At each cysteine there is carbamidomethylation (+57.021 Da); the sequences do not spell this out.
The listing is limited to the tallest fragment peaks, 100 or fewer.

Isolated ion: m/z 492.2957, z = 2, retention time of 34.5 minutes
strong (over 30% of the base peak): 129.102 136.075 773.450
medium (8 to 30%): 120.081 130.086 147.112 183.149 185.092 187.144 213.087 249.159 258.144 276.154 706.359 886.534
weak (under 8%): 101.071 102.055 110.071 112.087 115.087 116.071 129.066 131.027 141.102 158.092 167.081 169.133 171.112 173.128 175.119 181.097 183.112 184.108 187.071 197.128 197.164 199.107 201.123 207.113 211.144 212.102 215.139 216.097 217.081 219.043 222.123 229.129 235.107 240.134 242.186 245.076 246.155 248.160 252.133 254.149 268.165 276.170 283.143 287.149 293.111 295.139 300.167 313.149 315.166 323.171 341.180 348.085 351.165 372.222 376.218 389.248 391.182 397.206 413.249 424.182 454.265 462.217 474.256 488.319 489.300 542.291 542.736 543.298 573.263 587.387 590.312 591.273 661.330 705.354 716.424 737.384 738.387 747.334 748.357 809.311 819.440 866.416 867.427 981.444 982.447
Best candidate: PLGEVVTLR
Match confidence: 0.99
Other contenders: none
Mods: none
Elemental formula: C44H78N12O13
Theoretical neutral mass: 982.5811 Da
Precursor mass error: -4.4 ppm
Bonds covered: 7 of 8
From protein: A disintegrin and metalloproteinase with thrombospondin motifs 13 (ADAMTS13, Q76LX8)
Taxon: Homo sapiens
Neutral mass: 982.577 Da
Order not shown by the fragments: T7-L8
Fragment ions: 102.055 immonium E; 112.087 immonium R-NH3; 158.092 y1-NH3; 175.119 y1; 183.149 a2; 211.144 b2; 268.165 b3; 372.222 y3-NH3; 389.248 y3; 397.206 b4; 488.319 y4; 587.387 y5; 716.424 y6; 773.450 y7; 886.534 y8

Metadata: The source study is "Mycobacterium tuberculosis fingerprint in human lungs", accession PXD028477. The study's record names Homo sapiens and Mycobacterium tuberculosis H37Rv. Sample details: material: exhaled breath condensate; extract: total protein, trypsin digest. The protein sample was treated with trypsin for digestion. Instrument of acquisition: Q Exactive HF-X.